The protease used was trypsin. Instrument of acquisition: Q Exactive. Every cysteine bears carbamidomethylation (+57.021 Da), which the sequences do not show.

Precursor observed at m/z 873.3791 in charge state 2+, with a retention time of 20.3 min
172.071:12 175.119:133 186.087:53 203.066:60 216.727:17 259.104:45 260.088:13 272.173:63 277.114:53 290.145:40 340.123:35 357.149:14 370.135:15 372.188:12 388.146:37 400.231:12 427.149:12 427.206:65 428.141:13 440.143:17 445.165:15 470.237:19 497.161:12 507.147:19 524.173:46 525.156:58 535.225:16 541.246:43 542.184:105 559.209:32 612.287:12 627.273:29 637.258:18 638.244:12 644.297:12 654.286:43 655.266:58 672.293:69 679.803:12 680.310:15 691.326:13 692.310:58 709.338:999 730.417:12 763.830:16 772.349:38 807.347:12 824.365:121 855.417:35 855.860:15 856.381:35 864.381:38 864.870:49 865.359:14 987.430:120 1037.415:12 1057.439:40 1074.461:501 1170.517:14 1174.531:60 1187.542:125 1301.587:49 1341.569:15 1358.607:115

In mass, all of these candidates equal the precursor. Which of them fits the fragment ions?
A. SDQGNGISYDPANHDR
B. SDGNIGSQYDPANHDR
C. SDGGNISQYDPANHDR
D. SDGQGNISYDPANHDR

Answer: D
Series b and y, matched ions: 18 for A, 12 for B, 12 for C and 21 for D.

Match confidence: 99%
Peak identities:
- 709.34: y6
- 1074.46: y9
- 175.12: y1
- 1187.54: y10
- 824.37: y7
- 987.43: y8
- 1358.61: y12
- 542.18: b6-NH3
- 672.29: b7
- 427.21: y3
- 203.07: b2
- 692.31: y6-NH3
- 655.27: b7-NH3
- 186.09: int. GQ
- 1301.59: y11
- 864.87: precursor-NH3 2+
- 654.29: b7-H2O
- 541.25: y4
- 290.15: y2
- 1057.44: y9-NH3
- 772.35: y14 2+
- 864.38: precursor-H2O 2+
- 388.15: b4
- 559.21: b6
- 763.83: y14-NH3 2+
- 535.23: int. PANHD
- 370.14: b4-H2O
- 680.31: y12 2+ isotope
- 445.17: b5
- 1341.57: y12-NH3
- 357.15: int. GQGN
- 1170.52: y10-NH3
- 691.33: y6-H2O
- 260.09: b3
- 428.14: b5-NH3
- 679.80: y12 2+
- 1037.42: b10
- 612.29: y5
- 372.19: int. GNIS
- 644.30: a7
- 172.07: int. GN
- 807.35: y7-NH3